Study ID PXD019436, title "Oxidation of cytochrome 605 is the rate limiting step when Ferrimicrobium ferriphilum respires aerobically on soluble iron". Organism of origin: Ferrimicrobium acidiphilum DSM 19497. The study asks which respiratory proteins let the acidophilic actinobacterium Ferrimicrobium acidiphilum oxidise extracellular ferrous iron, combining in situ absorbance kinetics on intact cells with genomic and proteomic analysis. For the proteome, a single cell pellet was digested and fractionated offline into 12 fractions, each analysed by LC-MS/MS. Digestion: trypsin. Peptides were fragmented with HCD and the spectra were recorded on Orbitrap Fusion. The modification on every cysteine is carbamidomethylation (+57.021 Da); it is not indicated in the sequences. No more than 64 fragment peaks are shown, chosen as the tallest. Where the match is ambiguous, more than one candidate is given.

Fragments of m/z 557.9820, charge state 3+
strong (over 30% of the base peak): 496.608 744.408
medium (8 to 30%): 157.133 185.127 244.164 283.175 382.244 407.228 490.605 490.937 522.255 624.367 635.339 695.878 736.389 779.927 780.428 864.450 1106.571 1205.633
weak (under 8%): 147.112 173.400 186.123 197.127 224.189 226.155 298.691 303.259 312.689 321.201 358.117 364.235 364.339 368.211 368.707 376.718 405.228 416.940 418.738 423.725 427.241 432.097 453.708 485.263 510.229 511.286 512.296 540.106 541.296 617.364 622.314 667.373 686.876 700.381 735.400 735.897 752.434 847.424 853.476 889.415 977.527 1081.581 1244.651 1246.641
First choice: IAPGKVEIQTIDYPK - almost certain, 99%
Elemental formula: C77H126N18O23 | Calculated mass: 1670.9243 Da | Error: -0.1 ppm | Bond coverage: 14 of 14 | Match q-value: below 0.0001 | Order taken from the database: none
Fragment ions: {"744.408": "y(13)++", "496.608": "y(13)+++", "736.389": "y(6)+", "157.133": "a(2)+", "185.127": "b(2)+", "1106.571": "y(9)+", "407.228": "y(3)+", "780.428": "y(14)++ isotope", "779.927": "y(14)++", "1205.633": "y(10)+", "244.164": "y(2)+", "864.450": "y(7)+", "635.339": "y(5)+", "522.255": "y(4)+", "382.244": "int PGKV", "283.175": "int PGK", "695.878": "y(12)++", "624.367": "int PGKVEI", "977.527": "y(8)+", "511.286": "int PGKVE", "735.897": "y(13)-NH3++", "667.373": "y(11)++", "735.400": "y(13)-H2O++", "847.424": "y(7)-NH3+", "423.725": "y(7)-H2O++", "226.155": "y(2)-H2O+", "686.876": "y(12)-H2O++", "147.112": "y(1)+", "186.123": "int GK"}